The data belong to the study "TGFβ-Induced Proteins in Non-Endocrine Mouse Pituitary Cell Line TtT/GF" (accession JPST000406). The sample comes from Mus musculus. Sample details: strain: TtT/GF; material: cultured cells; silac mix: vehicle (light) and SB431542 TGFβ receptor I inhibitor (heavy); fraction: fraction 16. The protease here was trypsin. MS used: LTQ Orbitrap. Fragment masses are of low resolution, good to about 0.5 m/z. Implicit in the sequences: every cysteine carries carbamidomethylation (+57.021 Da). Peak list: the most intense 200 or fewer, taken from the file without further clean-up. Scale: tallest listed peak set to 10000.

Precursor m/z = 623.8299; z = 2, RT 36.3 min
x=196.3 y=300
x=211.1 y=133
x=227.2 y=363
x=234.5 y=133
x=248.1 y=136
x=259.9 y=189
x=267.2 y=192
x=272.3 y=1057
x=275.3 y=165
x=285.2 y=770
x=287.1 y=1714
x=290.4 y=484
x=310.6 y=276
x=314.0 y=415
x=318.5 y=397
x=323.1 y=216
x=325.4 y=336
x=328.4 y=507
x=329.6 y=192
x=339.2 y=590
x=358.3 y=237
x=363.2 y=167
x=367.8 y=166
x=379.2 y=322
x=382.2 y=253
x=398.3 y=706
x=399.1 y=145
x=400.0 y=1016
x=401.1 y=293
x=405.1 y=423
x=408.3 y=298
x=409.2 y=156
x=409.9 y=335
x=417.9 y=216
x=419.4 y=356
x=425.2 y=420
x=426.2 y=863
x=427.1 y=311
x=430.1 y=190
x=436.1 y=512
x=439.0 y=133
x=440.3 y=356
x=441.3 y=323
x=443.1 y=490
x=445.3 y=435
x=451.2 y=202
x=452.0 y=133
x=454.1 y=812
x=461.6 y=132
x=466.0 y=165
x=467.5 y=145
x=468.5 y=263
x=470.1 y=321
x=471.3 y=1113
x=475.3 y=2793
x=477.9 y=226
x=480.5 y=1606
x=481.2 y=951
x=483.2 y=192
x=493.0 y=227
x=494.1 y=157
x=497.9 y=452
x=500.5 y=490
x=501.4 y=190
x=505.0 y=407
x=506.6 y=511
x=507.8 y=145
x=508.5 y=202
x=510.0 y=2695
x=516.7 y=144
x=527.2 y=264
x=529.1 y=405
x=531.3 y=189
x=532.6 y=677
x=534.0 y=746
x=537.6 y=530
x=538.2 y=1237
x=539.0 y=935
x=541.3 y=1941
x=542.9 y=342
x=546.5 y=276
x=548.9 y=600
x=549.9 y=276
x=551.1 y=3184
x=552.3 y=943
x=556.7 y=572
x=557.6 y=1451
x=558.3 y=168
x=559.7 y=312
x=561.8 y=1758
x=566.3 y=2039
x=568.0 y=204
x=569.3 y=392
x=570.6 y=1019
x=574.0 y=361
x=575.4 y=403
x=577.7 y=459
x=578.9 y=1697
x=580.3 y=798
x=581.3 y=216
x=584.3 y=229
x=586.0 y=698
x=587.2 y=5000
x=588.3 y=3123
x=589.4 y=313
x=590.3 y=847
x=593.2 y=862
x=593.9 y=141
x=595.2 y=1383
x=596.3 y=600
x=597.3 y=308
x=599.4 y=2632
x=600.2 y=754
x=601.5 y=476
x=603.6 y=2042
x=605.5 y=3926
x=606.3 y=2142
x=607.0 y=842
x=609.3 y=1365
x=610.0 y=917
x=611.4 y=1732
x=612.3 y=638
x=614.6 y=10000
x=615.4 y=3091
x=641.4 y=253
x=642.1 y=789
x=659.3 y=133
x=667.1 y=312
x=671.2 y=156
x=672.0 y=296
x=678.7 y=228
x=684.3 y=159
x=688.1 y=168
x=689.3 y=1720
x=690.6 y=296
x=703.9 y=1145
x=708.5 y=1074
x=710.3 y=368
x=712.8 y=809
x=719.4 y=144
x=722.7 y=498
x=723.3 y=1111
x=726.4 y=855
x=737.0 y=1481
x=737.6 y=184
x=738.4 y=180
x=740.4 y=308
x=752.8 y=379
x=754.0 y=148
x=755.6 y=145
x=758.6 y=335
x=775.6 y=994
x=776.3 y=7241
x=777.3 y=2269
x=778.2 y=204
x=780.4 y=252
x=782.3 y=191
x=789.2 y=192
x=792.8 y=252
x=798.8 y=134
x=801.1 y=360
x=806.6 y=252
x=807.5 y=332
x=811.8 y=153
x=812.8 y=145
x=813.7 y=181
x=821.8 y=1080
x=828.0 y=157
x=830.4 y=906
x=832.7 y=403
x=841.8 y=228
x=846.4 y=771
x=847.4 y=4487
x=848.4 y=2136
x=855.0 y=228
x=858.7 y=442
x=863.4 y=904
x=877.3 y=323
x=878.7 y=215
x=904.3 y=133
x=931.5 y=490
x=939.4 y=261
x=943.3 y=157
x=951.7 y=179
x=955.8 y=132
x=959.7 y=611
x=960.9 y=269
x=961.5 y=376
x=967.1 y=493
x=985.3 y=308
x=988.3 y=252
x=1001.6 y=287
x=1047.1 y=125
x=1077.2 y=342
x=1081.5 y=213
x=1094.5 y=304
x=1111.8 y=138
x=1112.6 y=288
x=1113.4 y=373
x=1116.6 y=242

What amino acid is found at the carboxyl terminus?
Lysine, written K.

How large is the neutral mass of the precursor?
Computed: 1245.645 Da. Method: (m/z − 1.00728) × 2.

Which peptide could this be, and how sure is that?
DGNLASTLGQHK[Label:13C(6)] (prob. 0.99)

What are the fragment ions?
287.1	b3
400.0	b4
443.1	a5
454.1	b5-NH3
475.3	y4
566.3	y11(2+)
614.6	precursor-H2O(2+)
689.3	y6
776.3	y7
777.3	y7 isotope
830.4	y8-NH3
847.4	y8
848.4	y8 isotope
939.4	b10-H2O
1094.5	b11

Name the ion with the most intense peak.
m/z: 614.6 | Ion: precursor-H2O(2+) | Description: the whole peptide after loss of water

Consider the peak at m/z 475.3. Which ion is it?
m/z 475.3 corresponds to y4, i.e. the last 4 residues (GQHK), charge 1+.